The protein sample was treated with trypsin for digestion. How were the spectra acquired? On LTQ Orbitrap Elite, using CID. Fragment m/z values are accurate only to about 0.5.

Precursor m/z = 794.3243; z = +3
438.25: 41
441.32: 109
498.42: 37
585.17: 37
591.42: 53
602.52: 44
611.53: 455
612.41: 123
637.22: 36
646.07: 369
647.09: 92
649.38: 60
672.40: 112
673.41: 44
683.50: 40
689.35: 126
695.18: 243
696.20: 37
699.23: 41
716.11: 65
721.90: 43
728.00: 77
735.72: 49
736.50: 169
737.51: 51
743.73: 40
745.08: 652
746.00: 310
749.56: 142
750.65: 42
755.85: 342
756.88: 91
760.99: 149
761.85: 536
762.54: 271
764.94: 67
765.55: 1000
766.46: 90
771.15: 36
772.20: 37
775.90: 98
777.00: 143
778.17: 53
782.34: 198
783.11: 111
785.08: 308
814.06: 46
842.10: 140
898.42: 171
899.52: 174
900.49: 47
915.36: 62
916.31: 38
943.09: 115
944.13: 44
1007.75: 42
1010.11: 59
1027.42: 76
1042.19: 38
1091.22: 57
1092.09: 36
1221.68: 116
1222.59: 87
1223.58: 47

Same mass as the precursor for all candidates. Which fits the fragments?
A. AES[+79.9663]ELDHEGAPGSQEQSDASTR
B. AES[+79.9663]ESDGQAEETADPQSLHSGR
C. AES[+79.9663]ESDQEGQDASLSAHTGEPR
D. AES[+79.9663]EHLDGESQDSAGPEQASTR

B (AES[+79.9663]ESDGQAEETADPQSLHSGR). b and y ions matched in the spectrum: 7 for A, 12 for B, 8 for C and 6 for D.

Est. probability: 90%
Competing matches: AESES[+79.9663]DGQAEETADPQSLHSGR (5%)
Fragment matches (first sequence):
761.85: prec-H3PO4+++
899.52: y17++
749.56: y14++
842.10: y16++
943.09: y18++
441.32: y8++
1091.22: y20++
699.23: b6
438.25: y4-H2O
1042.19: y20-H3PO4++